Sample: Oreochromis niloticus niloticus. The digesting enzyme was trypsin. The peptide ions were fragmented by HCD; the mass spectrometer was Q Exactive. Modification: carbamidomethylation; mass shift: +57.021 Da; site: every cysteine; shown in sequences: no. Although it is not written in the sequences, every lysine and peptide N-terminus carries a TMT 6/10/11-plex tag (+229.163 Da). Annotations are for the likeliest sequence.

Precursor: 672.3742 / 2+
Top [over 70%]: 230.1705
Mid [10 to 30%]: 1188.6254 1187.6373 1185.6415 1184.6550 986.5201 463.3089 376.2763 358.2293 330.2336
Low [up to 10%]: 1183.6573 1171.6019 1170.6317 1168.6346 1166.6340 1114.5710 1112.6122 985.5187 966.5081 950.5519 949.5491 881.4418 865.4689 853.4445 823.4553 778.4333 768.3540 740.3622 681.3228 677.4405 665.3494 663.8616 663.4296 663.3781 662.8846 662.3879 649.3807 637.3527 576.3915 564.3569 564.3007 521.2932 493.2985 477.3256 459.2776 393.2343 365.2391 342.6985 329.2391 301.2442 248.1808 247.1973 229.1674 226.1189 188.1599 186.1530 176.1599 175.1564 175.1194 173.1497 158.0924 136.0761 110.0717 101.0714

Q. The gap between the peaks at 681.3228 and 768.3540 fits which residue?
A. Gap: 87.0312 | Match: serine (S) | Residue mass: 87.0320

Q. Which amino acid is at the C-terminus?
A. K, that is, lysine.

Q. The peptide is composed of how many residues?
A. 7 amino acid residues.

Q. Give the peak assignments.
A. {"y1 +K": 376.2763, "y2 +S": 463.3089, "y3 +L": 576.3915, "y4 +S": 663.4296, "y5 +C": 823.4553, "y6 +Y": 986.5201, "b1 +Q": 358.2293, "b2 +Y": 521.2932, "b3 +C": 681.3228, "b4 +S": 768.3540, "b5 +L": 881.4418, "a1": 330.2336, "a2": 493.2985, "a4": 740.3622, "a5": 853.4445, "precursor-NH3 2+": 663.8616, "Imm-Q": 101.0714, "Imm-Y": 136.0761, "cleaved tag": 230.1705}

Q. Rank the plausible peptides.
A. QYCSLSK (99%)

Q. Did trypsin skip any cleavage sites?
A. No, none.

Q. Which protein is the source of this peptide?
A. C2 domain-containing protein (A0A669DFV8), residues 111 to 117.